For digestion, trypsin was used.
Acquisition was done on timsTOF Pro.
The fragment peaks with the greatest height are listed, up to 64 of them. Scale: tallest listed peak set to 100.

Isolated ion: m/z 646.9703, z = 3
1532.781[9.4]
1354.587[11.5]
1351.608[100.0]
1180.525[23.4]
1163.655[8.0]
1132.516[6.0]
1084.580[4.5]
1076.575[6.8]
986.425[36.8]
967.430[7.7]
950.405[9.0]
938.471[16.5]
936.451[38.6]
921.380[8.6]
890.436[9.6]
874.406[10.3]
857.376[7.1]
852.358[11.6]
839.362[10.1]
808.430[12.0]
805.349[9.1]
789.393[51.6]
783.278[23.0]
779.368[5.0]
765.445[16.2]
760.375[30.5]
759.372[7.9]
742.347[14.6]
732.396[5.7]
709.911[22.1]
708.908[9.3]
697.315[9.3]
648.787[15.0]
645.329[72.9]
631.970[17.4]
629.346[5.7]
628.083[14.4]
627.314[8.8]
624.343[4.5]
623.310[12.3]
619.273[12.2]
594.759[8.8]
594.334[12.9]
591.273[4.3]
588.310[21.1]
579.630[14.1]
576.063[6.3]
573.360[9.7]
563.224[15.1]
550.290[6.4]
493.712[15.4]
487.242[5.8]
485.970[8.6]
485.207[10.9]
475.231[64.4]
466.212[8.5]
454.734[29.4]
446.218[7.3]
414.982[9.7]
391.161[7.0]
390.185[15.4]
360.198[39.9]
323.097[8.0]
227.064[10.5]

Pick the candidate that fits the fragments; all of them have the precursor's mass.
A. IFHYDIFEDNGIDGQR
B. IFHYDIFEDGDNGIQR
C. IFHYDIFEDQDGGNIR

Option A. The matched b and y ions number 10 for A, 6 for B and 5 for C.

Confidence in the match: 99%
Peak identities:
m/z 360.20: y3
m/z 475.23: y4
m/z 493.71: y9-NH3^2
m/z 563.22: int FHYD
m/z 588.31: y5
m/z 627.31: y6-H2O
m/z 645.33: y6
m/z 742.35: y7-NH3
m/z 759.37: y7
m/z 789.39: b6
m/z 857.38: y8-NH3
m/z 874.41: y8
m/z 936.45: b7
m/z 986.43: y9-NH3
m/z 1132.52: y10-H2O
m/z 1180.53: b9
m/z 1351.61: b11